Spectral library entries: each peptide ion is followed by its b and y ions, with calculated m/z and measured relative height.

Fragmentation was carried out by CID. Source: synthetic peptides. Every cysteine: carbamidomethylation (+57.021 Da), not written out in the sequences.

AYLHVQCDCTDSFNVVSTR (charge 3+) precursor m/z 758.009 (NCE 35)
235.108 <2> <b_2>
243.129 <2> <b_4^2>
276.167 <6> <y_2>
281.171 <1> <y_5^2>
292.663 <1> <b_5^2>
338.193 <3> <y_6^2>
348.192 <1> <b_3>
363.199 <39> <y_3>
436.708 <4> <b_7^2>
455.243 <5> <y_8^2>
462.267 <76> <y_4>
485.251 <6> <b_4>
494.221 <6> <b_8^2>
512.757 <7> <y_9^2>
561.336 <25> <y_5>
563.280 <14> <y_10^2>
574.237 <25> <b_9^2>
584.319 <10> <b_5>
624.760 <10> <b_10^2>
643.296 <62> <y_11^2>
675.378 <54> <y_6>
682.274 <29> <b_11^2>
700.809 <18> <y_12^2>
712.378 <29> <b_6>
725.790 <67> <b_12^2>
780.825 <9> <y_13^2>
799.324 <31> <b_13^2>
822.447 <24> <y_7>
844.854 <8> <y_14^2>
872.408 <10> <b_7>
905.880 <100> <b_15^2>
909.479 <24> <y_8>
955.414 <48> <b_16^2>
962.917 <2> <y_16^2>
987.435 <15> <b_8>
998.930 <10> <b_17^2>
1019.459 <7> <y_17^2>
1024.506 <21> <y_9>
1049.454 <3> <b_18^2>
1100.991 <1> <y_18^2>
1125.553 <6> <y_10>
1147.466 <4> <b_9>
1248.514 <3> <b_10>
1285.584 <2> <y_11>
1363.541 <2> <b_11>
1400.611 <1> <y_12>
1450.573 <2> <b_12>
1597.641 <1> <b_13>

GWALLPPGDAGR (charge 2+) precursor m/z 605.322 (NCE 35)
175.119 <1> <y_1>
232.140 <1> <y_2>
244.108 <1> <b_2>
303.178 <1> <y_3>
315.145 <3> <b_3>
335.169 <1> <y_7^2>
391.711 <1> <y_8^2>
418.204 <1> <y_4>
428.229 <10> <b_4>
475.226 <1> <y_5>
483.772 <2> <y_10^2>
541.313 <79> <b_5>
572.279 <2> <y_6>
576.812 <1> <y_11^2>
638.366 <1> <b_6>
669.331 <100> <y_7>
782.416 <8> <y_8>
792.440 <1> <b_8>
895.500 <2> <y_9>
907.467 <1> <b_9>
966.537 <2> <y_10>
978.504 <1> <b_10>
1035.526 <1> <b_11>

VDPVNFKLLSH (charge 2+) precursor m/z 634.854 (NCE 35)
215.103 <1> <b_2>
243.109 <2> <y_2>
312.155 <1> <b_3>
356.193 <1> <y_3>
372.724 <1> <y_6^2>
411.224 <1> <b_4>
429.745 <2> <y_7^2>
469.277 <1> <y_4>
479.279 <1> <y_8^2>
513.803 <1> <b_9^2>
525.267 <1> <b_5>
527.806 <100> <y_9^2>
557.319 <1> <b_10^2>
585.319 <4> <y_10^2>
597.372 <2> <y_5>
672.335 <1> <b_6>
744.440 <2> <y_6>
800.430 <1> <b_7>
858.483 <6> <y_7>
913.514 <1> <b_8>
957.552 <1> <y_8>
1026.598 <2> <b_9>
1054.604 <2> <y_9>
1113.630 <2> <b_10>
1169.631 <1> <y_10>

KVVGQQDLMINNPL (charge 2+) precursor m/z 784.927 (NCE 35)
228.171 <3> <b_2>
229.155 <32> <y_2>
327.239 <8> <b_3>
343.198 <18> <y_3>
378.206 <1> <b_7^2>
384.261 <2> <b_4>
457.241 <20> <y_4>
500.268 <1> <b_9^2>
512.319 <8> <b_5>
556.810 <2> <b_10^2>
570.325 <29> <y_5>
613.832 <4> <b_11^2>
640.378 <36> <b_6>
670.853 <28> <b_12^2>
701.365 <35> <y_6>
719.380 <31> <b_13^2>
755.405 <11> <b_7>
814.449 <6> <y_7>
868.489 <45> <b_8>
929.476 <7> <y_8>
999.529 <67> <b_9>
1057.535 <7> <y_9>
1112.613 <68> <b_10>
1185.593 <2> <y_10>
1226.656 <33> <b_11>
1242.615 <13> <y_11>
1340.699 <100> <b_12>
1341.683 <65> <y_12>

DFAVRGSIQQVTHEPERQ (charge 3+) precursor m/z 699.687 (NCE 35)
263.103 <6> <b_2>
265.140 <1> <y_4^2>
295.158 <1> <b_5^2>
303.178 <9> <y_2>
334.140 <6> <b_3>
367.185 <1> <b_7^2>
398.191 <17> <y_6^2>
423.727 <2> <b_8^2>
432.220 <3> <y_3>
433.208 <2> <b_4>
448.715 <14> <y_7^2>
487.756 <7> <b_9^2>
498.249 <4> <y_8^2>
529.273 <100> <y_4>
551.786 <17> <b_10^2>
562.278 <3> <y_9^2>
589.309 <8> <b_5>
601.320 <7> <b_11^2>
626.307 <11> <y_10^2>
646.331 <6> <b_6>
651.844 <13> <b_12^2>
658.315 <52> <y_5>
682.849 <12> <y_11^2>
720.373 <12> <b_13^2>
726.365 <1> <y_12^2>
733.363 <5> <b_7>
754.876 <10> <y_13^2>
784.894 <73> <b_14^2>
795.374 <55> <y_6>
832.927 <9> <y_14^2>
833.421 <9> <b_15^2>
846.447 <25> <b_8>
882.461 <4> <y_15^2>
896.422 <70> <y_7>
897.942 <31> <b_16^2>
917.980 <13> <y_16^2>
974.505 <25> <b_9>
975.993 <21> <b_17^2>
991.514 <1> <y_17^2>
995.490 <14> <y_8>
1102.564 <22> <b_10>
1123.549 <6> <y_9>
1201.632 <15> <b_11>
1251.608 <1> <y_10>
1302.680 <14> <b_12>
1451.724 <1> <y_12>
1508.745 <1> <y_13>
1568.782 <1> <b_14>

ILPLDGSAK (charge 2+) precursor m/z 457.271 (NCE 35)
147.113 <1> <y_1>
227.175 <34> <b_2>
305.182 <1> <y_3>
324.228 <1> <b_3>
344.187 <77> <y_7^2>
362.203 <1> <y_4>
400.729 <1> <y_8^2>
437.312 <1> <b_4>
477.230 <1> <y_5>
552.339 <1> <b_5>
590.314 <1> <y_6>
609.361 <1> <b_6>
687.367 <100> <y_7>
696.393 <1> <b_7>
767.430 <1> <b_8>
800.451 <1> <y_8>

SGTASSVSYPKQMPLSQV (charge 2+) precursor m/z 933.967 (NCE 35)
317.146 <1> <b_4>
333.177 <4> <y_3>
404.178 <2> <b_5>
446.261 <1> <y_4>
491.210 <1> <b_6>
514.284 <1> <y_9^2>
533.264 <1> <b_11^2>
543.314 <49> <y_5>
590.278 <5> <b_7>
597.293 <2> <b_12^2>
639.332 <1> <y_11^2>
662.814 <2> <b_13^2>
674.354 <9> <y_6>
677.310 <5> <b_8>
688.866 <2> <y_12^2>
711.340 <2> <b_14^2>
732.382 <3> <y_13^2>
767.882 <8> <b_15^2>
775.898 <5> <y_14^2>
802.413 <8> <y_7>
811.398 <12> <b_16^2>
811.416 <12> <y_15^2>
840.373 <16> <b_9>
861.940 <4> <y_16^2>
875.427 <34> <b_17^2>
890.451 <6> <y_17^2>
937.426 <1> <b_10>
1027.560 <100> <y_9>
1065.521 <1> <b_11>
1190.624 <25> <y_10>
1193.580 <10> <b_12>
1277.656 <45> <y_11>
1324.620 <69> <b_13>
1376.724 <8> <y_12>
1421.673 <1> <b_14>
1463.756 <4> <y_13>
1534.757 <15> <b_15>
1550.788 <2> <y_14>
1621.789 <8> <b_16>
1621.825 <8> <y_15>

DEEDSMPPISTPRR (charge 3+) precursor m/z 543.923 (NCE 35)
166.114 <1> <y_2^2>
175.119 <1> <y_1>
214.640 <1> <y_3^2>
245.077 <19> <b_2>
308.680 <2> <y_5^2>
331.220 <1> <y_2>
365.222 <1> <y_6^2>
374.119 <9> <b_3>
413.748 <1> <y_7^2>
428.273 <1> <y_3>
462.275 <96> <y_8^2>
489.146 <9> <b_4>
527.795 <24> <y_9^2>
529.320 <4> <y_4>
571.311 <19> <y_10^2>
576.178 <7> <b_5>
616.353 <1> <y_5>
628.824 <56> <y_11^2>
693.346 <100> <y_12^2>
707.219 <11> <b_6>
728.325 <1> <b_13^2>
729.437 <1> <y_6>
757.867 <1> <y_13^2>
804.272 <1> <b_7>
826.489 <1> <y_7>
901.324 <1> <b_8>
923.542 <1> <y_8>
1014.408 <1> <b_9>
1101.440 <1> <b_10>
1202.488 <1> <b_11>

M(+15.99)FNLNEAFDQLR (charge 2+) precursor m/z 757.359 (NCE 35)
288.203 <7> <y_2>
295.111 <17> <b_2>
375.201 <2> <y_6^2>
409.154 <16> <b_3>
416.262 <17> <y_3>
522.238 <33> <b_4>
531.289 <56> <y_4>
553.285 <2> <y_9^2>
610.307 <6> <y_10^2>
636.281 <18> <b_5>
678.357 <55> <y_5>
683.841 <6> <y_11^2>
749.394 <100> <y_6>
765.324 <10> <b_6>
836.361 <11> <b_7>
878.437 <39> <y_7>
983.429 <16> <b_8>
992.480 <77> <y_8>
1098.456 <12> <b_9>
1105.564 <36> <y_9>
1219.607 <36> <y_10>
1226.515 <5> <b_10>
1339.599 <12> <b_11>
1366.675 <3> <y_11>

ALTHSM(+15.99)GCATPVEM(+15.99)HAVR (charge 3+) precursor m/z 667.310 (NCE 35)
212.121 <1> <b_4^2>
274.187 <3> <y_2>
286.176 <2> <b_3>
315.163 <3> <y_5^2>
329.155 <1> <b_6^2>
345.224 <6> <y_3>
379.684 <5> <y_6^2>
423.235 <4> <b_4>
429.219 <2> <y_7^2>
437.681 <3> <b_8^2>
473.199 <14> <b_9^2>
477.745 <79> <y_8^2>
482.283 <17> <y_4>
510.267 <6> <b_5>
523.723 <31> <b_10^2>
528.269 <13> <y_9^2>
563.787 <7> <y_10^2>
572.250 <25> <b_11^2>
621.784 <4> <b_12^2>
629.319 <11> <y_5>
657.302 <3> <b_6>
672.313 <1> <y_12^2>
686.305 <1> <b_13^2>
714.324 <4> <b_7>
745.831 <6> <y_13^2>
758.361 <23> <y_6>
789.347 <18> <y_14^2>
828.352 <2> <b_15^2>
857.430 <19> <y_7>
857.877 <19> <y_15^2>
863.871 <6> <b_16^2>
874.355 <6> <b_8>
908.400 <11> <y_16^2>
913.405 <12> <b_17^2>
945.392 <17> <b_9>
954.483 <100> <y_8>
1046.439 <33> <b_10>
1055.530 <6> <y_9>
1126.567 <2> <y_10>
1242.561 <1> <b_12>
1371.603 <1> <b_13>
1518.639 <1> <b_14>
1577.687 <1> <y_14>

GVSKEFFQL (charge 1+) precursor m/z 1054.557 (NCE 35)
372.224 <4> <b_4>
407.229 <1> <y_3>
501.267 <22> <b_5>
554.297 <1> <y_4>
648.335 <42> <b_6>
683.340 <2> <y_5>
795.404 <98> <b_7>
811.435 <17> <y_6>
898.467 <45> <y_7>
923.462 <100> <b_8>
997.535 <1> <y_8>

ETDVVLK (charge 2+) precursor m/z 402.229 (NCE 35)
147.113 <5> <y_1>
229.670 <1> <y_4^2>
231.098 <1> <b_2>
260.197 <61> <y_2>
337.708 <1> <y_6^2>
346.124 <12> <b_3>
359.265 <100> <y_3>
445.193 <1> <b_4>
458.334 <2> <y_4>
544.261 <2> <b_5>
573.361 <5> <y_5>
657.345 <1> <b_6>
674.408 <1> <y_6>

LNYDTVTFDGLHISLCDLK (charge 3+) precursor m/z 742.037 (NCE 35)
228.134 <7> <b_2>
260.197 <3> <y_2>
268.131 <1> <y_4^2>
324.673 <1> <y_5^2>
368.189 <1> <y_6^2>
375.224 <1> <y_3>
391.198 <4> <b_3>
493.260 <1> <y_8^2>
506.225 <8> <b_4>
535.254 <1> <y_4>
578.313 <9> <y_10^2>
607.272 <8> <b_5>
635.827 <7> <y_11^2>
648.339 <2> <y_5>
706.341 <9> <b_6>
709.361 <13> <y_12^2>
735.371 <5> <y_6>
759.885 <42> <y_13^2>
788.886 <1> <b_14^2>
807.388 <1> <b_7>
809.419 <23> <y_14^2>
845.428 <2> <b_15^2>
848.455 <5> <y_7>
859.943 <32> <y_15^2>
917.456 <41> <y_16^2>
925.443 <2> <b_16^2>
954.457 <2> <b_8>
982.957 <3> <b_17^2>
985.514 <3> <y_8>
998.988 <100> <y_17^2>
1039.499 <2> <b_18^2>
1056.009 <16> <y_18^2>
1069.484 <3> <b_9>
1098.598 <1> <y_9>
1126.505 <1> <b_10>
1155.619 <2> <y_10>
1239.589 <2> <b_11>
1270.646 <1> <y_11>
1376.648 <1> <b_12>
1417.714 <1> <y_12>
1489.732 <1> <b_13>
1518.762 <1> <y_13>
1576.764 <1> <b_14>
1833.905 <1> <y_16>